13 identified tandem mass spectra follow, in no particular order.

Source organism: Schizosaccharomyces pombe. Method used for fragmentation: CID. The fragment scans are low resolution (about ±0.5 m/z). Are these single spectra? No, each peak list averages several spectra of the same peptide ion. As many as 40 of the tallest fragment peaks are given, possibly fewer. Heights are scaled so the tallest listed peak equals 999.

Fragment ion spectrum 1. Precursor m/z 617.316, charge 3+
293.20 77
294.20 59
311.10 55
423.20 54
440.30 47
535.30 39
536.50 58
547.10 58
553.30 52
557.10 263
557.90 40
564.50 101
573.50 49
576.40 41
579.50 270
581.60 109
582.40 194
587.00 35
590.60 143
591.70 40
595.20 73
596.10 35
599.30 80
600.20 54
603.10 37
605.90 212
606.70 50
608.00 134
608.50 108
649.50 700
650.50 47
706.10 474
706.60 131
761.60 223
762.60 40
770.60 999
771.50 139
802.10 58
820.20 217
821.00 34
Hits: {"NPVEIGQPANC(+57.02)ELRPR": 0.90}
Formula: C77H128N26O25S | Cleavages seen: 7 of 15 | Protein: Actin-related protein 4 (alp5, Q9P7X7) | Species: Schizosaccharomyces pombe | Order not fixed by the main ion series: G6-Q7, P8-C11, E12-R16
Annotated peaks:
  293.20 b3-H2O
  311.10 b3
  423.20 b4-NH3
  440.30 b4
  535.30 b5-H2O
  553.30 b5
  557.10 y9(2+)
  579.50 y15(3+)
  590.60 b11(2+)
  649.50 y11(2+)
  706.10 y12(2+)
  761.60 y13-H2O(2+)
  770.60 y13(2+)
  820.20 y14(2+)

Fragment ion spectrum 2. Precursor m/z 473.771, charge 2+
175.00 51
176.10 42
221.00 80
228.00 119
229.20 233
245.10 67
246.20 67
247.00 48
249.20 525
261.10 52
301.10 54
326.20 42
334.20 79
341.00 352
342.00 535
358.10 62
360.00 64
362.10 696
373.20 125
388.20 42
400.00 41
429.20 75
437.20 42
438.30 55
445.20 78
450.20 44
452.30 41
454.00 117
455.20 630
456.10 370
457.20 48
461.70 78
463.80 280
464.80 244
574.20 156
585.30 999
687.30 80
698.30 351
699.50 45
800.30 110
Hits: {"Q(-17.03)HLPDIIK": 0.99}
Formula: C44H71N11O12 | Cleavages seen: 5 of 7 | Protein: Protein phosphatase 2C homolog 2 (ptc2, Q09172) | Species: Schizosaccharomyces pombe | Order not fixed by the main ion series: Q1-H2, P4-D5
Annotated peaks:
  221.00 a2
  249.20 b2
  334.20 a3
  362.10 b3
  373.20 y3
  574.20 b5
  585.30 y5
  687.30 b6
  698.30 y6
  800.30 b7

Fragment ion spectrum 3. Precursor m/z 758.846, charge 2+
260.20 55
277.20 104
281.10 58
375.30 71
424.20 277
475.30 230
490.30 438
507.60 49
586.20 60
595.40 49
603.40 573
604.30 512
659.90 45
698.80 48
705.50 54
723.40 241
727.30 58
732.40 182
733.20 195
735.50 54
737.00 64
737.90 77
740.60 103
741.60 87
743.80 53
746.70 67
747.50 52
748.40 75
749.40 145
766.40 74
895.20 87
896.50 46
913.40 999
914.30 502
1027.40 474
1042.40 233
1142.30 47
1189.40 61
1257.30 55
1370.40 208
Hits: {"Q(-17.03)SEFEFYIDDLK": 0.99}
Formula: C71H97N13O24 | Cleavages seen: 10 of 11 | Protein: Oxalate--CoA ligase (pcs60, O74976) | Species: Schizosaccharomyces pombe | Order not fixed by the main ion series: Q1-S2
Annotated peaks:
  260.20 y2
  375.30 y3
  475.30 b4
  490.30 y4
  595.40 y9(2+)
  603.40 y5
  659.90 y10(2+)
  723.40 a6
  733.20 b6-H2O
  748.40 y6-H2O
  749.40 y6-NH3
  766.40 y6
  913.40 y7
  1027.40 b8
  1042.40 y8
  1142.30 b9
  1189.40 y9
  1257.30 b10
  1370.40 b11

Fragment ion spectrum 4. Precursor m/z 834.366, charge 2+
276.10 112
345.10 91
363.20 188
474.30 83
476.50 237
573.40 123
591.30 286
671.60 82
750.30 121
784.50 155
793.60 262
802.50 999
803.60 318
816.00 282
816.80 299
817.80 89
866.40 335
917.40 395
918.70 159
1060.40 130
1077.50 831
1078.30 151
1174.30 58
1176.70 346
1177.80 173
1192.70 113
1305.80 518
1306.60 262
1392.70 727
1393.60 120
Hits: {"M(+15.99)QSEVC(+57.02)DPTQLSEK": 0.99}
Formula: C66H110N18O28S2 | Cleavages seen: 7 of 13 | Protein: Multicopy suppressor of chk1 protein 1 (msc1, Q9UT79) | Species: Schizosaccharomyces pombe | Order not fixed by the main ion series: M1-Q2, P8-Q10, L11-K14
Annotated peaks:
  276.10 b2 or y2
  345.10 b3-H2O
  363.20 b3 or y3
  474.30 b4-H2O
  476.50 y4
  573.40 b5-H2O
  591.30 b5
  784.50 y7-H2O
  802.50 y7
  803.60 y7 13C
  866.40 b7
  917.40 y8
  1060.40 y9-NH3
  1077.50 y9
  1078.30 y9 13C
  1174.30 b10-H2O
  1176.70 y10
  1177.80 y10 13C
  1192.70 b10
  1305.80 y11
  1392.70 y12
  1393.60 y12 13C

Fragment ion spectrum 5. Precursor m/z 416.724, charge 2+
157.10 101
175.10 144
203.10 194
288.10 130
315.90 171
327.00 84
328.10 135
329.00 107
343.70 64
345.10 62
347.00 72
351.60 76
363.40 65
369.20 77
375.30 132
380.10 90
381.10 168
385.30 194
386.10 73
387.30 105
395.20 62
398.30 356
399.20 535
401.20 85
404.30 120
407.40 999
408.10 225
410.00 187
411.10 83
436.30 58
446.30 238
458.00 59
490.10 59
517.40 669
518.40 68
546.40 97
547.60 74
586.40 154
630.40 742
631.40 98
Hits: {"SDIAAIDK": 0.95}
Formula: C35H61N9O14 | Cleavages seen: 4 of 7 | Protein: Autophagy-related protein 8 (atg8, O94272) | Species: Schizosaccharomyces pombe | Order not fixed by the main ion series: S1-D2, I6-K8
Annotated peaks:
  175.10 a2
  203.10 b2
  288.10 a3
  315.90 y6(2+)
  369.20 b4-H2O
  375.30 y3
  387.30 b4
  407.40 precursor-H2O(2+)
  446.30 y4
  517.40 y5
  518.40 y5 13C
  630.40 y6
  631.40 y6 13C

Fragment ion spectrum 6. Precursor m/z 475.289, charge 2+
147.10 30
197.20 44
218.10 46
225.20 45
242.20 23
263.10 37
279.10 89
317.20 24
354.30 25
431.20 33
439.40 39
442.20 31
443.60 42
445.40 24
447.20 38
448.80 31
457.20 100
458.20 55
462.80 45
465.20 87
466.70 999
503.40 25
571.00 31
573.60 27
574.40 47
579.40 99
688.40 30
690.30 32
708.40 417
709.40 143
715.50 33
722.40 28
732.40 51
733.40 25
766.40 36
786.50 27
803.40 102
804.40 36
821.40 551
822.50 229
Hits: {"KLEVYVAK": 0.99}
Formula: C45H76N10O12 | Cleavages seen: 6 of 7 | Protein: Probable low-specificity L-threonine aldolase (gly1, O13940) | Species: Schizosaccharomyces pombe | Order not fixed by the main ion series: V4-Y5
Annotated peaks:
  147.10 y1
  218.10 y2
  225.20 b2-NH3
  242.20 b2
  317.20 y3
  354.30 b3-NH3
  579.40 y5
  690.30 y6-H2O
  708.40 y6
  709.40 y6 13C
  732.40 b6
  733.40 b6 13C
  786.50 b7-NH3
  803.40 b7
  821.40 y7
  822.50 y7 13C

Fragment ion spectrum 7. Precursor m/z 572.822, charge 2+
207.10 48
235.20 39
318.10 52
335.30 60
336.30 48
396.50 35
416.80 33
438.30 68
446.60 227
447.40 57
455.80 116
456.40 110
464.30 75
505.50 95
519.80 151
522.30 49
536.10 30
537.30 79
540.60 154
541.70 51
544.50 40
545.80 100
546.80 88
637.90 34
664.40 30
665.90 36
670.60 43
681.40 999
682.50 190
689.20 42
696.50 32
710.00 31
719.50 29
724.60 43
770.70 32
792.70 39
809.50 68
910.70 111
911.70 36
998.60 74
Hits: {"SFTQPQPIVK": 0.99}
Formula: C53H85N13O15 | Cleavages seen: 5 of 9 | Protein: Uncharacterized transcriptional regulatory protein C105.03c (SPAC105.03c, Q9P7H9) | Species: Schizosaccharomyces pombe | Order not fixed by the main ion series: S1-F2, P5-Q6, P7-V9
Annotated peaks:
  207.10 a2
  235.20 b2
  318.10 b3-H2O
  438.30 y4-H2O
  455.80 y8(2+)
  456.40 y4
  464.30 b4
  664.40 y6-NH3
  681.40 y6
  682.50 y6 13C
  689.20 b6
  809.50 y7
  910.70 y8
  911.70 y8 13C
  998.60 b9

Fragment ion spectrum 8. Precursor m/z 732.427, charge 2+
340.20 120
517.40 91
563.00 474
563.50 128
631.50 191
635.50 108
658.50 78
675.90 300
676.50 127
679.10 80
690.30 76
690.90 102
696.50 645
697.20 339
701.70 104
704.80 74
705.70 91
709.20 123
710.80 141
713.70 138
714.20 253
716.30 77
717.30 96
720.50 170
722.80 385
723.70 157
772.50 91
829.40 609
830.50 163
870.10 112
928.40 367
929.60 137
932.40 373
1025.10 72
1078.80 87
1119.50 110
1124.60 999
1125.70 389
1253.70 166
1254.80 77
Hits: {"IPEPVVGNALEVVK": 0.99}
Formula: C67H114N16O20 | Cleavages seen: 8 of 13 | Protein: Uncharacterized protein C4.03c (SPBC4.03c, Q9USS7) | Species: Schizosaccharomyces pombe | Order not fixed by the main ion series: P4-V5, A9-E11, V12-K14
Annotated peaks:
  340.20 b3
  563.00 y11(2+)
  635.50 b6
  658.50 y6
  675.90 y13(2+)
  772.50 y7
  829.40 y8
  830.50 y8 13C
  928.40 y9
  929.60 y9 13C
  1119.50 b11
  1124.60 y11
  1125.70 y11 13C
  1253.70 y12
  1254.80 y12 13C

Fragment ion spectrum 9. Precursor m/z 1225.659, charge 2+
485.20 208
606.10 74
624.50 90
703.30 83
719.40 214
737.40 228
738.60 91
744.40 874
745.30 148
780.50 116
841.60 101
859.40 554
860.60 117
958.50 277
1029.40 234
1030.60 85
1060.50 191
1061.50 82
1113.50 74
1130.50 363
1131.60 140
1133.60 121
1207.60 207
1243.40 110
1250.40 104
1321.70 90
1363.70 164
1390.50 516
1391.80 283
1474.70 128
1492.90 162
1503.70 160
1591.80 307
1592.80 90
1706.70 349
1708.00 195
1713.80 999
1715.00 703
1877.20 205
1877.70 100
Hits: {"LPISYYPLLFLTAVDPEEEIK": 0.99}
Formula: C118H180N22O34 | Cleavages seen: 10 of 20 | Protein: Sister chromatid cohesion protein pds5 (pds5, Q9HFF5) | Species: Schizosaccharomyces pombe | Order not fixed by the main ion series: L1-Y5, P7-L8, P16-K21
Annotated peaks:
  719.40 b6-H2O
  737.40 b6
  738.60 b6 13C
  744.40 y6
  745.30 y6 13C
  859.40 y7
  860.60 y7 13C
  958.50 y8
  1029.40 y9
  1030.60 y9 13C
  1060.50 b9
  1061.50 b9 13C
  1113.50 y10-NH3
  1130.50 y10
  1131.60 y10 13C
  1207.60 b10
  1243.40 y11
  1390.50 y12
  1474.70 b13-H2O
  1492.90 b13
  1503.70 y13
  1591.80 b14
  1592.80 b14 13C
  1706.70 b15
  1713.80 y15
  1715.00 y15 13C
  1877.20 y16

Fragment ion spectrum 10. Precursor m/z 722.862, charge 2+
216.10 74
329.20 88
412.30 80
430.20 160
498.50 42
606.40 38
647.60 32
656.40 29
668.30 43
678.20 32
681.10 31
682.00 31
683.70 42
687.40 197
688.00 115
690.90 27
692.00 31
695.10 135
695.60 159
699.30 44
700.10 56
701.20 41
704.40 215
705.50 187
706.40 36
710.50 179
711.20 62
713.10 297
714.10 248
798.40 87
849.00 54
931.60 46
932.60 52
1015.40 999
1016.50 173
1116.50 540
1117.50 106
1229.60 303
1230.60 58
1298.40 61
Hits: {"SQITPDDEVELAK": 0.90}
Formula: C61H101N15O25 | Cleavages seen: 3 of 12 | Protein: Chitin synthase regulatory factor 3 (chr3, Q09897) | Species: Schizosaccharomyces pombe | Order not fixed by the main ion series: S1-Q2, P5-K13
Annotated peaks:
  216.10 b2
  329.20 b3
  412.30 b4-H2O
  430.20 b4
  606.40 y11-H2O(2+)
  1015.40 y9
  1016.50 y9 13C
  1116.50 y10
  1117.50 y10 13C
  1229.60 y11
  1230.60 y11 13C

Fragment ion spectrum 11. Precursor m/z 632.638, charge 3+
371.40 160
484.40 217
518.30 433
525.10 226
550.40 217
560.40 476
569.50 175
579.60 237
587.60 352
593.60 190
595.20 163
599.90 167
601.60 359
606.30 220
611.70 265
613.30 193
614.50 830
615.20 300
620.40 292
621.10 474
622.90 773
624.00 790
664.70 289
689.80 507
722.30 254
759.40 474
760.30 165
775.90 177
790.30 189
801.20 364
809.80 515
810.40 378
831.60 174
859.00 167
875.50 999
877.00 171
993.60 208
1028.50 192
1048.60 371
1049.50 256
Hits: {"NYDSLEQESAQLNSGLK": 0.90}
Formula: C79H126N22O32 | Cleavages seen: 5 of 16 | Protein: Sporulation-specific protein 15 (spo15, Q10411) | Species: Schizosaccharomyces pombe | Order not fixed by the main ion series: N1-E6, Q7-A10, Q11-L12, N13-S14, G15-L16
Annotated peaks:
  518.30 y5
  560.40 b10-H2O(2+)
  569.50 b10(2+)
  587.60 y11(2+)
  613.30 y6-H2O
  689.80 b12(2+)
  722.30 b6
  759.40 y7
  760.30 y7 13C
  790.30 b14(2+)
  809.80 y15(2+) or b15-H2O(2+)
  875.50 b16(2+)

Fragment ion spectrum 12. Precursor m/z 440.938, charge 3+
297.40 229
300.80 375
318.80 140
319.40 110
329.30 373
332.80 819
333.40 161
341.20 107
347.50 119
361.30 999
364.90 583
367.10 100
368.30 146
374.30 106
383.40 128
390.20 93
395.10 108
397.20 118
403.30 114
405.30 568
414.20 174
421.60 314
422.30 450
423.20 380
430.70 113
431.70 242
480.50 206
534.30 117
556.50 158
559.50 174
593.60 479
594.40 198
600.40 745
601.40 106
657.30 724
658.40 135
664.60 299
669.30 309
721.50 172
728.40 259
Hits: {"RPILLAGPEGIGK": 0.99}
Formula: C60H105N17O16 | Cleavages seen: 7 of 12 | Protein: Midasin (mdn1, O94248) | Species: Schizosaccharomyces pombe | Order not fixed by the main ion series: R1-P2, P8-E9, G10-I11, G12-K13
Annotated peaks:
  297.40 b5(2+)
  300.80 y6(2+)
  329.30 y7(2+)
  332.80 b6(2+)
  361.30 b7(2+)
  364.90 y8(2+)
  374.30 y4
  421.60 y9(2+)
  480.50 b4
  534.30 y11(2+)
  559.50 b11(2+)
  593.60 b5
  594.40 b5 13C
  600.40 y6
  601.40 y6 13C
  657.30 y7
  658.40 y7 13C
  664.60 b6
  721.50 b7
  728.40 y8

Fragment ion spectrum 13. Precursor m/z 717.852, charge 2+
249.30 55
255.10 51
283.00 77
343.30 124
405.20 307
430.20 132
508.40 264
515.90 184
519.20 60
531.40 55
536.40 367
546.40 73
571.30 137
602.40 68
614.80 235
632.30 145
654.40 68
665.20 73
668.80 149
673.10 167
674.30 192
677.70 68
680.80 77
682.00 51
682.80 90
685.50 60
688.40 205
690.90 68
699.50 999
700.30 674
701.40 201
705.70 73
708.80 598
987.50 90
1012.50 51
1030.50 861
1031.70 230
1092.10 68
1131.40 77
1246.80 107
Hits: {"STDTPTEATTSPVK": 0.99}
Formula: C59H99N15O26 | Cleavages seen: 8 of 13 | Protein: Adhesion defective protein 2 (adn2, O94619) | Species: Schizosaccharomyces pombe | Order not fixed by the main ion series: P5-A8, P12-K14
Annotated peaks:
  343.30 y3
  405.20 b4
  430.20 y4
  515.90 y10(2+)
  531.40 y5
  614.80 y12-H2O(2+)
  632.30 y6
  674.30 y13(2+)
  685.50 y7-H2O
  708.80 precursor-H2O(2+)
  987.50 b10-H2O
  1012.50 y10-H2O
  1030.50 y10
  1031.70 y10 13C
  1131.40 y11
  1246.80 y12